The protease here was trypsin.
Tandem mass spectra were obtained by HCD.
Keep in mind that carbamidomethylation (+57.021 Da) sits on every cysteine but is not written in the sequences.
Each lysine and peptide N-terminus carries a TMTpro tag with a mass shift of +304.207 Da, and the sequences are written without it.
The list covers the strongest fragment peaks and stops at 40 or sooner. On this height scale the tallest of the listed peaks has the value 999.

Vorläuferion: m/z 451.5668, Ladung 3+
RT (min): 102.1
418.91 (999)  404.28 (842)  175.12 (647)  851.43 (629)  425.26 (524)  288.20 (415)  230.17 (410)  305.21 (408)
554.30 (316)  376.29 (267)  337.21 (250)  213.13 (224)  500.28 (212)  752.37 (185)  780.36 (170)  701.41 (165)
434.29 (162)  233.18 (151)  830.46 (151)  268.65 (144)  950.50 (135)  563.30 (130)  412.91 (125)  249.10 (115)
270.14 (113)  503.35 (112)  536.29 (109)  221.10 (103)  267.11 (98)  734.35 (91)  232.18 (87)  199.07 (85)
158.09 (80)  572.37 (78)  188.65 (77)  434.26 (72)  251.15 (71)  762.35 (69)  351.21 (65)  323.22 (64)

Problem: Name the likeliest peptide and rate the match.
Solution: VVS[+79.9663]EEHLR
Confidence: 99%
Other candidates: n/a

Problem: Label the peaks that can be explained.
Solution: 175.12 y1 | 288.20 y2 | 425.26 y3 | 213.13 y3²⁺ | 554.30 y4 | 404.28 b1 | 503.35 b2 | 158.09 y1-NH3 | 536.29 y4-H2O | 268.65 y4-H2O²⁺ | 752.37 y6-H3PO4 | 851.43 y7-H3PO4 | 572.37 b3-H3PO4 | 701.41 b4-H3PO4 | 830.46 b5-H3PO4 | 376.29 a1 | 418.91 precursor-H3PO4³⁺ | 249.10 internal-EH-H2O | 251.15 internal-HL | 267.11 internal-EH | 305.21 cleaved tag

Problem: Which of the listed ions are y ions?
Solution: y1, y2, y3 and y4.

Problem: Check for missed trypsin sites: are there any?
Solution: Missed sites: 0.